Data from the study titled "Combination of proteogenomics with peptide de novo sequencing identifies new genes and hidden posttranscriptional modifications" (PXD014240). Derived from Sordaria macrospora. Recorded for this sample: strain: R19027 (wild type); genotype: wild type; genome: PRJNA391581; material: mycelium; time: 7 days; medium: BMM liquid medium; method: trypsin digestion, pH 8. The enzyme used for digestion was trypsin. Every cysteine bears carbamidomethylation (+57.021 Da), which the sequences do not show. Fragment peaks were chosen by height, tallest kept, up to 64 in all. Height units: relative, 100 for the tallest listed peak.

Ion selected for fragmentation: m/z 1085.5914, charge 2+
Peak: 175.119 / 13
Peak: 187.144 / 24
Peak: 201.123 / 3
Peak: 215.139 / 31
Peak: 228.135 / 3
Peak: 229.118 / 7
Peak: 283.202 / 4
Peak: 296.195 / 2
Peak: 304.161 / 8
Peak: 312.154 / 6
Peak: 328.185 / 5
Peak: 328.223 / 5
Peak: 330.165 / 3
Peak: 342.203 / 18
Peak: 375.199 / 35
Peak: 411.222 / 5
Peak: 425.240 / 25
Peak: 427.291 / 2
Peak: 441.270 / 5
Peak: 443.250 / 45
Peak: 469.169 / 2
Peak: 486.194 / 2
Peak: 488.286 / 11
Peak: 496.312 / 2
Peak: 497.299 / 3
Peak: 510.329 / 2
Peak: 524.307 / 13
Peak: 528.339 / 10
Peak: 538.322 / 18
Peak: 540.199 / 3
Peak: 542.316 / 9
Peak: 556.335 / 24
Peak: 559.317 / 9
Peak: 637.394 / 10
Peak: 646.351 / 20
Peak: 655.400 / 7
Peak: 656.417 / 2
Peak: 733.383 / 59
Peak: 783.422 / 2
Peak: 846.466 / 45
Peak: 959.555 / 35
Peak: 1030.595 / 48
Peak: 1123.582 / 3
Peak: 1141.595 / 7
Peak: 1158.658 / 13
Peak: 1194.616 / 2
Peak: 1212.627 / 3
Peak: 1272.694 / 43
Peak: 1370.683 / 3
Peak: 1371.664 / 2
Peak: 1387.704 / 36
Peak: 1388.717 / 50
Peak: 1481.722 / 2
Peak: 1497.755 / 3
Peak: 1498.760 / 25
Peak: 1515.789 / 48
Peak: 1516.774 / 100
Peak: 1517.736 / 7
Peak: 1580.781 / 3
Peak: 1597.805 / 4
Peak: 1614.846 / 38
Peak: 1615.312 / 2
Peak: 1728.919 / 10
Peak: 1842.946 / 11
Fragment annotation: 175.119 -> y1, 304.161 -> y2, 375.199 -> y3, 488.286 -> y4, 559.317 -> y5, 646.351 -> y6, 733.383 -> y7, 846.466 -> y8, 959.555 -> y9, 1030.595 -> y10, 1158.658 -> y11, 1272.694 -> y12, 1387.704 -> y13, 1515.789 -> y14, 1614.846 -> y15, 1842.946 -> y17, 215.139 -> b2, 328.223 -> b3, 443.250 -> b4, 556.335 -> b5, 655.400 -> b6, 1370.683 -> y13-NH3, 1497.755 -> y14-H2O, 1498.760 -> y14-NH3, 1597.805 -> y15-NH3, 425.240 -> b4-H2O, 538.322 -> b5-H2O, 637.394 -> b6-H2O, 1123.582 -> b10-NH3, 1194.616 -> b11-NH3, 187.144 -> a2, 528.339 -> a5, 201.123 -> internal LS, 228.135 -> internal VQ, 229.118 -> internal LD, 328.185 -> internal DLV, 342.203 -> internal LLD, 441.270 -> internal LDLV, 486.194 -> internal QDNQ, 1388.717 -> y13 iso1
Suggested sequence: TLLDLVQDNQALLSSAIAER (confidence 0.99)
Chemical formula: C93H160N26O33
Monoisotopic mass: 2169.1641 Da
Share of listed intensity explained: 81%
Cleavages seen: 18 of 19
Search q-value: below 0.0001
From protein: Mannose-6-phosphate isomerase (SMACR_06928, A0A8S8ZS65)
Precursor neutral mass: 2169.168 Da